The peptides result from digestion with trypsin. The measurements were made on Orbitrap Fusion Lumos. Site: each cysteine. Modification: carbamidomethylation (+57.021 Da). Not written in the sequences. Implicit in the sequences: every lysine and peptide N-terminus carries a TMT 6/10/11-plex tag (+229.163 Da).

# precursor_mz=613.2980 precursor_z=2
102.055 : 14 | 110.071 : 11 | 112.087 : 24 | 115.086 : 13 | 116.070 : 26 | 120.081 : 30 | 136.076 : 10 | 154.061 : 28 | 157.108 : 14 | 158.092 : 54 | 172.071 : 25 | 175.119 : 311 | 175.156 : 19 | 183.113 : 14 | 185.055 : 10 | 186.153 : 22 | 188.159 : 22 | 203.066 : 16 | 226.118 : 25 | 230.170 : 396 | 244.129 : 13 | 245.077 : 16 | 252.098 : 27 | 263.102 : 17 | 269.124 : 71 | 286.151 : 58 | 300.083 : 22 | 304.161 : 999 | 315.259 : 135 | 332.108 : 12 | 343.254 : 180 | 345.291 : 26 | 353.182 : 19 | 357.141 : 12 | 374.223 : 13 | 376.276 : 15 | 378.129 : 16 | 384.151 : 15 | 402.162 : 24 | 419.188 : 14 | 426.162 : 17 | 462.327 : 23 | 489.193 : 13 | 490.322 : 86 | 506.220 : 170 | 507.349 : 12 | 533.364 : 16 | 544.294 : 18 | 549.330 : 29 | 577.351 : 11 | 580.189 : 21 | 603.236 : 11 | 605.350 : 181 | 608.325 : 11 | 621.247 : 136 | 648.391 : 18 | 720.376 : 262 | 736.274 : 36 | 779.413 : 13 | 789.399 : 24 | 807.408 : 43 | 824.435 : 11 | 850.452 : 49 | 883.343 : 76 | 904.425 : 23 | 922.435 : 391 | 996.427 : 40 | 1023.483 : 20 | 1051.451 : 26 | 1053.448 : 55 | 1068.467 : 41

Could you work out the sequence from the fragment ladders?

At charge 2+, a precursor m/z of 613.2980 gives a neutral mass of 1224.581 Da.

The y series goes from the C-terminus, and its starting value is water plus a proton (19.018):
y1 175.119: +156.101 = R
y2 304.161: +129.042 = E
y3 419.188: +115.027 = D
y4 506.220: +87.032 = S
y5 621.247: +115.027 = D
y6 736.274: +115.027 = D
y7 883.343: +147.069 = F
MH+ exceeds the last y ion by 342.25, corresponding to L/I with the terminal +229.16

Starting from a proton (1.007), the b series reads from the N-terminus:
b1 343.254: +342.247 = L/I with the terminal +229.16
b2 490.322: +147.068 = F
b3 605.350: +115.028 = D
b4 720.376: +115.026 = D
b5 807.408: +87.032 = S
b6 922.435: +115.027 = D
Whole peptide (MH+, less water) minus the last b ion: 285.14 = maybe E + R, or V + W; order not shown

The match is the peptide LFDDSDER. Its calculated mass is 1224.583 Da. The steps do not tell L from I, so the letters chosen there are not shown by the ladders.

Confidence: near certain
Matched peaks:
102.055 E immonium
112.087 R-NH3 immonium
120.081 F immonium
157.108 y1-H2O
158.092 y1-NH3
175.119 y1
185.055 internal-DS-H2O
203.066 internal-DS
230.170 tag ion
245.077 internal-DE
263.102 internal-FD
286.151 y2-H2O
304.161 y2
315.259 a1
332.108 internal-SDE
343.254 b1
378.129 internal-FDD
402.162 y3-NH3
419.188 y3
462.327 a2
489.193 y4-NH3
490.322 b2
506.220 y4
577.351 a3
603.236 y5-H2O
605.350 b3
621.247 y5
720.376 b4
736.274 y6
779.413 a5
789.399 b5-H2O
807.408 b5
883.343 y7
904.425 b6-H2O
922.435 b6